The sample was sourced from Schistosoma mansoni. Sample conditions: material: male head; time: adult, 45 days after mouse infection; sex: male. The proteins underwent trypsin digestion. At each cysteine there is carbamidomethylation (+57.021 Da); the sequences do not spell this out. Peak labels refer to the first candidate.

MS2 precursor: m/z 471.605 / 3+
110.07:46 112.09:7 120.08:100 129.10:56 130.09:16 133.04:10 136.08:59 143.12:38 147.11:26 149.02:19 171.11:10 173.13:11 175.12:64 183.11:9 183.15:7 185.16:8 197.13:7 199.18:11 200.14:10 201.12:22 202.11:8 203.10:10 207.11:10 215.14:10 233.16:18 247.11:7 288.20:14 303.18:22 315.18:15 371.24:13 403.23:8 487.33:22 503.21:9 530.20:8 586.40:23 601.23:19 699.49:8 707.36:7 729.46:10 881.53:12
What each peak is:
175.12,y1
487.33,y4
586.40,y5
699.49,y6
530.20,b4
601.23,b5
200.14,y3-NH3++
110.07,imm. H
112.09,imm. R-NH3
136.08,imm. Y
Possible identities: {"NHDYAIIVALKR": "confident, 99%"}
Mods: none
Formula: C64H105N19O17
Theoretical neutral mass: 1411.7936 Da
Intensity explained: 34%
Cleavages seen: 6 of 11
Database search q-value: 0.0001
Protein: Proteasome subunit alpha type (A0A5K4F0M9)
Location: 40-51
Order not shown by the fragments: N1-Y4, A9-K11